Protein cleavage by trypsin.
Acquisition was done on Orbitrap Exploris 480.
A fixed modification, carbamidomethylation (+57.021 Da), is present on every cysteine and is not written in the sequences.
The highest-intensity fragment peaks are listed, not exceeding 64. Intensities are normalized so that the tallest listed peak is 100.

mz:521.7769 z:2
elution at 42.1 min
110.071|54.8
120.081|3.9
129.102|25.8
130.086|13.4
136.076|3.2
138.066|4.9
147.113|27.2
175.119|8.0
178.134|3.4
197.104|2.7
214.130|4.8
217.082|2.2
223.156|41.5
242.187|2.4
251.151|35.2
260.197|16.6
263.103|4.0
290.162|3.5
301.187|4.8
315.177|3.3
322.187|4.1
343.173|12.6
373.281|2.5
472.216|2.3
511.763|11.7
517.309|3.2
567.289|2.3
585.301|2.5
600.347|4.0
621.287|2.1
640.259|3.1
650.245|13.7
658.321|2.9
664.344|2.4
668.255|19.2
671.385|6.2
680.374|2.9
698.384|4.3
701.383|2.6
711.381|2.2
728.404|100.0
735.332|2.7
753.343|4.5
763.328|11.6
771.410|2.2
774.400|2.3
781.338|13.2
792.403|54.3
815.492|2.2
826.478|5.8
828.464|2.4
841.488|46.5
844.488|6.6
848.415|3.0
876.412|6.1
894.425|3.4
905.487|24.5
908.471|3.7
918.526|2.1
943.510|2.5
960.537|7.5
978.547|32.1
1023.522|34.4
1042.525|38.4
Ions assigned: y1 +R (175.119), y4 +LTQ (517.309), y5 +M[Oxidation] (664.344), y7 +GA (792.403), y8 +L (905.487), b2 +HL (251.151), y5-CH4SO (600.347), y6-CH4SO (671.385), y7-CH4SO (728.404), y7-H2O (774.400), y8-CH4SO (841.488), b3-H2O (290.162), a2 (223.156), imm(H) (110.071)
Ranking:
* HLGAM[Oxidation]LTQR (confident)
Mods: oxidation on M5
Monoisotopic mass: 1041.5389 Da
Mass error: +0.3 ppm